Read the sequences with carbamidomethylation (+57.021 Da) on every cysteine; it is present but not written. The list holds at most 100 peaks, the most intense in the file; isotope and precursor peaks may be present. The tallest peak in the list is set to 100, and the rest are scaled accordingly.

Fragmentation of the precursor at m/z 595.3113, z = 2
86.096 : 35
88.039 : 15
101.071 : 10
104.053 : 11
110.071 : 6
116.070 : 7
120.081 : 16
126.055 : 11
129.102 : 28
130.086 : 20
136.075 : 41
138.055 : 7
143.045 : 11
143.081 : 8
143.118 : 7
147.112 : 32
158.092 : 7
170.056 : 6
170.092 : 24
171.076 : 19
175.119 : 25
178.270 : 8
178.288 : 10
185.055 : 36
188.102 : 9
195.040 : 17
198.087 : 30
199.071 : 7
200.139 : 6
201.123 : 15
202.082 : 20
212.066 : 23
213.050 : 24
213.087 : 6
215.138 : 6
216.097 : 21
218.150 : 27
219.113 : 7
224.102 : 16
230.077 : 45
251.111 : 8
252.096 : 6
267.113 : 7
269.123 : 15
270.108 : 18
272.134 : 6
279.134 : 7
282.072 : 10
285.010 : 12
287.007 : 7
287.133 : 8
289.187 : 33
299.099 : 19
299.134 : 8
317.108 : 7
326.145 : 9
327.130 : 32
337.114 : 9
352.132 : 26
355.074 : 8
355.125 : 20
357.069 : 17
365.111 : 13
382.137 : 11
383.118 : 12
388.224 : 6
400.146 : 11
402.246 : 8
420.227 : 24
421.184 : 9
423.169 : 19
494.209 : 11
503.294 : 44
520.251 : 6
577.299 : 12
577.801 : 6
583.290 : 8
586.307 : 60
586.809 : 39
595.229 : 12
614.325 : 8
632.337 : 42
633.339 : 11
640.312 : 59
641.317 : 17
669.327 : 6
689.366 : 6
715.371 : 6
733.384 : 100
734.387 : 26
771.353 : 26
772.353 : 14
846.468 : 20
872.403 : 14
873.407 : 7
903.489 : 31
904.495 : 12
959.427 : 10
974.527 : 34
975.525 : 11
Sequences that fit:
1) QSAGLTETLNR	0.99
Modified residues: none | Explained intensity: 42% | Cleavages seen: 8 of 10 | Source protein: Transforming growth factor-beta-induced protein ig-h3 (TGFBI, Q15582) | Organism: Homo sapiens | Neutral mass: 1188.608 Da | Peptide ends: one end was not made by the enzyme | Stretches of unproven order: Q1-S2, L9-N10
Peak labels: 175.119 y1; 402.246 y3; 503.294 y4; 632.337 y5; 733.384 y6; 846.468 y7; 903.489 y8; 974.527 y9; 216.097 b2; 287.133 b3; 158.092 y1-NH3; 272.134 y2-NH3; 614.325 y5-H2O; 715.371 y6-H2O; 198.087 b2-H2O; 199.071 b2-NH3; 269.123 b3-H2O; 270.108 b3-NH3; 326.145 b4-H2O; 327.130 b4-NH3; 669.327 b7-H2O; 771.353 b8-NH3; 101.071 a1; 188.102 a2; 586.307 prec-H2O++; 86.096 immonium L/I; 586.809 prec-H2O++ isotope; 633.339 y5 isotope; 734.387 y6 isotope; 772.353 b8-NH3 isotope; 904.495 y8 isotope; 975.525 y9 isotope

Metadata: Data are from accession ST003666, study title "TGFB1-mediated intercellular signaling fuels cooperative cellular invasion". Source species: Homo sapiens. Sample conditions: material: conditioned medium; strain: follower subpopulation. The enzyme used for digestion was trypsin. Acquisition details: instrument Thermo Orbitrap Fusion Lumos Tribrid, fragmentation HCD.